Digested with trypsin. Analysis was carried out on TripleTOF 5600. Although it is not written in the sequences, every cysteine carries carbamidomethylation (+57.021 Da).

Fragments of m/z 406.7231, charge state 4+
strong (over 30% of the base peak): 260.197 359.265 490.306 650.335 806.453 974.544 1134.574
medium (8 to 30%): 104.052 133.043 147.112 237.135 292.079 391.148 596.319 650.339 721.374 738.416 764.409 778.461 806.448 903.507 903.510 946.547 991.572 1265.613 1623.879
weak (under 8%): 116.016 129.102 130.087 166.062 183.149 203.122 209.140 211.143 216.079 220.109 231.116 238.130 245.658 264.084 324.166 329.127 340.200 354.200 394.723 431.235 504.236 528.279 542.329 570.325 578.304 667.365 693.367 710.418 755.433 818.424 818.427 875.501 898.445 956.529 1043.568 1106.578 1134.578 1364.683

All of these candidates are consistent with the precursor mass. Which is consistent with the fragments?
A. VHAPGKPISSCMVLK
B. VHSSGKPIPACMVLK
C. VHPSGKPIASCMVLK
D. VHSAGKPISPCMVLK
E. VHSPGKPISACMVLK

B
For the b and y ions, the match counts are 11 for A, 18 for B, 11 for C, 12 for D and 14 for E.

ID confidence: 0.99
Marked peaks: immonium M at 104.05, y_1-H2O at 129.10, y_1-NH3 at 130.09, immonium C(cam) at 133.04, y_1 at 147.11, internal PI-CO at 183.15, internal MV-CO at 203.12, a_2 at 209.14, internal PI at 211.14, internal MV at 231.12, b_2 at 237.14, y_4++ at 245.66, y_2 at 260.20, internal CM-CO at 264.08, internal CM at 292.08, b_3 at 324.17, internal PAC at 329.13, y_3 at 359.27, internal CMV at 391.15, b_8-H2O++ at 394.72, y_4 at 490.31, y_10-NH3++ at 570.33, b_6-H2O at 578.30, b_6 at 596.32, y_5 at 650.34, b_7 at 693.37, y_6 at 721.37, a_8 at 778.46, b_8 at 806.45, y_7 at 818.43, b_9 at 903.51, a_10 at 946.55, b_10-H2O at 956.53, b_10 at 974.54, a_11 at 1106.58, b_11 at 1134.57, b_12 at 1265.61, b_13 at 1364.68, precursor at 1623.88